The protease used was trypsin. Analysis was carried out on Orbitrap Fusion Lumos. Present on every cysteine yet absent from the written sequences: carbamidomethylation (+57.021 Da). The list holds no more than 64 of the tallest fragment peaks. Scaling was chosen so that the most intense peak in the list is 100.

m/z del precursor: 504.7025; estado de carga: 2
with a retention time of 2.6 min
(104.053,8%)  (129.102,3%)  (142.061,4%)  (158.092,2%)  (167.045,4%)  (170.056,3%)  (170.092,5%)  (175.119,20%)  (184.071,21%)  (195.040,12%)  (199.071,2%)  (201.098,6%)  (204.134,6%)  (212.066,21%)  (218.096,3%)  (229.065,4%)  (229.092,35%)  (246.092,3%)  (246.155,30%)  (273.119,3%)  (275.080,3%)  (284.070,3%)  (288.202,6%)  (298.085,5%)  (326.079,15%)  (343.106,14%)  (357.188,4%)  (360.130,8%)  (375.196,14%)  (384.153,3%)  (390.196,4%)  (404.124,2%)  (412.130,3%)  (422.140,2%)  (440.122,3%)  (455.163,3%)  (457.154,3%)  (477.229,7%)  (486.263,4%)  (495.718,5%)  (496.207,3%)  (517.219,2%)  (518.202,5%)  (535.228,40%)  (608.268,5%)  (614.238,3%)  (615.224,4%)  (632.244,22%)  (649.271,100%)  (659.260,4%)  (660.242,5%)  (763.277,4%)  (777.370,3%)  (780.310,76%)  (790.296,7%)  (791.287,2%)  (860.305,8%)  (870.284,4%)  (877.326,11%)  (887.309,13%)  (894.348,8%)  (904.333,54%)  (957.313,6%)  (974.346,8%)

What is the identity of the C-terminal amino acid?
The residue is arginine (R).

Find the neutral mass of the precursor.
The calculation (m/z − 1.00728) × 2 returns 1007.390 Da.

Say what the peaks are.
175.119 -> y1 +R, 246.155 -> y2 +A, 375.196 -> y3 +E, 535.228 -> y4 +C, 649.271 -> y5 +N, 780.310 -> y6 +M, 894.348 -> y7 +N, 229.092 -> b2 +NN, 360.130 -> b3 +M, 158.092 -> y1-NH3, 357.188 -> y3-H2O, 517.219 -> y4-H2O, 518.202 -> y4-NH3, 632.244 -> y5-NH3, 763.277 -> y6-NH3, 877.326 -> y7-NH3, 212.066 -> b2-NH3, 343.106 -> b3-NH3, 201.098 -> a2, 275.080 -> int(NC), 404.124 -> int(NCE), 104.053 -> imm(M)

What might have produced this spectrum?
NNMNCEAR
Estimated confidence: confident

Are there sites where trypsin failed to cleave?
Zero missed sites.

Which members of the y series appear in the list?
y1, y2, y3, y4, y5, y6 and y7.